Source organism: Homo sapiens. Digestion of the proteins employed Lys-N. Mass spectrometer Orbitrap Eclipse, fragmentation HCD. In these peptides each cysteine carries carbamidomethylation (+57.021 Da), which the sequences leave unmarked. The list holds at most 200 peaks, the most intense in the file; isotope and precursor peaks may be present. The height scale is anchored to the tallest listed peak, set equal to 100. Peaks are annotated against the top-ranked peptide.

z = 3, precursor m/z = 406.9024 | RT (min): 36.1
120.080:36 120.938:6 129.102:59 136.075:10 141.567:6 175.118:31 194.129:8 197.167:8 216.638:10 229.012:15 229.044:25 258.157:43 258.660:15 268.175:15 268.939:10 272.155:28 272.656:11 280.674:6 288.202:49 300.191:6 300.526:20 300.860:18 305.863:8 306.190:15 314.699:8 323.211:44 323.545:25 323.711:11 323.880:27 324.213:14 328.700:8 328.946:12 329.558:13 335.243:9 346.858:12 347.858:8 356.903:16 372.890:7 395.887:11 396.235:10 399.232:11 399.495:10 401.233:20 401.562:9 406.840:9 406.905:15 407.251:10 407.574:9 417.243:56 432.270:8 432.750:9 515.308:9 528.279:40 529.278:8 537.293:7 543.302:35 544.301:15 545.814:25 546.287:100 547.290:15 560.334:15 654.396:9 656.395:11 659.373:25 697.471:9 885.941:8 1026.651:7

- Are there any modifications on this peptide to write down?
  No reportable modification.

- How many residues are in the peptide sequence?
  A total of 9 residues.

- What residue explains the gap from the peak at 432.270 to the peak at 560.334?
  Observed 128.064, residue mass 128.059, matched to glutamine (Q).

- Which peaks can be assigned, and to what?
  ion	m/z
F immonium	120.080
y1	175.118
b3^2	216.638
b2-NH3	268.175
b4-NH3^2	272.155
b4-NH3^2 isotope	272.656
y2	288.202
b5-NH3^2	328.700
y3-H2O	399.232
p-NH3^3	401.233
p^3	406.905
y3	417.243
b3	432.270
y4-H2O	528.279
y4-H2O isotope	529.278
y8-NH3^2	537.293
b4-NH3	543.302
b4-NH3 isotope	544.301
y4	546.287
y4 isotope	547.290
b4	560.334
b5-NH3	656.395
y5	659.373

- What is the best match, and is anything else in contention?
  KRFQLEELR
ID confidence: confident

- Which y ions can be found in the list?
  y1, y2, y3, y4 and y5.

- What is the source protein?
  Ataxin-2-like protein (ATXN2L, Q8WWM7), residues 538 to 546.

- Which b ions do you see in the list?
  b3 and b4.